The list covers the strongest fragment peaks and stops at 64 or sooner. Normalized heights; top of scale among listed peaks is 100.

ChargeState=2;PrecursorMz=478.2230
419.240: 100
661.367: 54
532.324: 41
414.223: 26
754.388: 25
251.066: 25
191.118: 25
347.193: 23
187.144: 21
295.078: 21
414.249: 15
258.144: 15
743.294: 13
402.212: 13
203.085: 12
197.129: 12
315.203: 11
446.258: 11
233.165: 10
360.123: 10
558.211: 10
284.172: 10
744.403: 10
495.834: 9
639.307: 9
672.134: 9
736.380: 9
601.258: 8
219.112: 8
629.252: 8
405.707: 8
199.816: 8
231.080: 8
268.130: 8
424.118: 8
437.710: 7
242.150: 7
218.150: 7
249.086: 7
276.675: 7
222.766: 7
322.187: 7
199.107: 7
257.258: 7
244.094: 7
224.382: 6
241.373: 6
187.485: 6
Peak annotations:
y3	419.24
y5	661.37
y4	532.32
b2	295.08
y3-NH3	402.21
b3-CH4SO	360.12
y6-CH4SO	744.40
b2-CH4SO	231.08
b3	424.12
y2	322.19
Leading candidate: M(+15.99)M(+15.99)EIPFR
Reliability: 99%
Elemental formula: C41H66N10O12S2
Calculated monoisotopic mass: 954.4303 Da
Mass error: +1.2 ppm
Cleavages seen: 4 of 6
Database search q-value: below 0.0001
From protein: Aminotransferase, class V (CT0070, Q8KG98)
Organism: Chlorobaculum tepidum
Order not fixed by the main ion series: F6-R7

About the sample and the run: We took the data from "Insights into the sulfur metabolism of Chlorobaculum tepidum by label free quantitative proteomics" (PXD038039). Sample from Chlorobaculum tepidum TLS. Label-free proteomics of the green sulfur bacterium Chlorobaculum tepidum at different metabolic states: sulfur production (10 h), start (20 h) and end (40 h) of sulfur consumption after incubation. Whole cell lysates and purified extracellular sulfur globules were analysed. Sample details: material: whole cell lysate; time: 20 hours post incubation. Proteolysis was carried out with trypsin. The peptide ions were fragmented by HCD.